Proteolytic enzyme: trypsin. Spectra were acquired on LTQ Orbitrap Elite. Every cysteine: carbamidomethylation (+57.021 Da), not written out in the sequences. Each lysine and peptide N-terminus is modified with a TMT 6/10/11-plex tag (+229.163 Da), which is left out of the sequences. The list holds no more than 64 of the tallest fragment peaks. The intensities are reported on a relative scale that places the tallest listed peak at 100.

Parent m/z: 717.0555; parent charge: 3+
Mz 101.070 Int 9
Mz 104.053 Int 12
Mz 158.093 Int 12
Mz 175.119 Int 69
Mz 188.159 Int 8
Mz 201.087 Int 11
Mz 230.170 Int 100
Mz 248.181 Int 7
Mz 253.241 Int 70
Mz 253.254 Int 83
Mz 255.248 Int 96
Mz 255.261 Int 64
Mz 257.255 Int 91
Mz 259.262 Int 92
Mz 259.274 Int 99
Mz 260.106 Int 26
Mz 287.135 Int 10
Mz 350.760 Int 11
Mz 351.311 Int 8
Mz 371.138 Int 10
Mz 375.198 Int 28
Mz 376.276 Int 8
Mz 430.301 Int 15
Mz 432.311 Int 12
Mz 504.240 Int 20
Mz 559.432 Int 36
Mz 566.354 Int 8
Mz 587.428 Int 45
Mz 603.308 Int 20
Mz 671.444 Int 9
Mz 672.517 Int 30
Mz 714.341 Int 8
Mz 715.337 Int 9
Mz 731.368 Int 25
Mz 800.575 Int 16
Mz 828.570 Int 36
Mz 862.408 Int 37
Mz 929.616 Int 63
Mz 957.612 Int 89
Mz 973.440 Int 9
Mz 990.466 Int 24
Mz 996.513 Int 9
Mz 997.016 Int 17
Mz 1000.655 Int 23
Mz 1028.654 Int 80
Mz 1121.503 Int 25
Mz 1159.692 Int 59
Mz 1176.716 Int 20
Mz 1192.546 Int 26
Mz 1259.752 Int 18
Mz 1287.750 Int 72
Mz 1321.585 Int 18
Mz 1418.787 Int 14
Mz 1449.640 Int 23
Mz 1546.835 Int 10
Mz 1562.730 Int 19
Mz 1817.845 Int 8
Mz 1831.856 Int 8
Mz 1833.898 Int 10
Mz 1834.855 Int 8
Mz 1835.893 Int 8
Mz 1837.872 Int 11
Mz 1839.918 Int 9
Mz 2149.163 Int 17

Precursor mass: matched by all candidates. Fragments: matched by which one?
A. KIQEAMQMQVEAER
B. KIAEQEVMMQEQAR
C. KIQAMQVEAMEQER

Best fit: A
Matches among the b and y ions: 21 for A, 7 for B and 7 for C.

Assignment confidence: 0.99
Annotation:
101.070	immonium Q
104.053	immonium M
158.093	y(1)-NH3
175.119	y(1)
201.087	internal EA
230.170	intact tag
260.106	internal MQ
287.135	y(2)-NH3
350.760	b(2)²⁺
375.198	y(3)
504.240	y(4)
559.432	a(1)
587.428	b(1)
603.308	y(5)
672.517	a(2)
714.341	y(6)-NH3
731.368	y(6)
800.575	a(3)
828.570	b(3)
862.408	y(7)
929.616	a(4)
957.612	b(4)
973.440	y(8)-NH3
990.466	y(8)
1000.655	a(5)
1028.654	b(5)
1121.503	y(9)
1159.692	b(6)
1192.546	y(10)
1259.752	a(7)
1287.750	b(7)
1321.585	y(11)
1418.787	b(8)
1449.640	y(12)
1546.835	b(9)
1562.730	y(13)
2149.163	p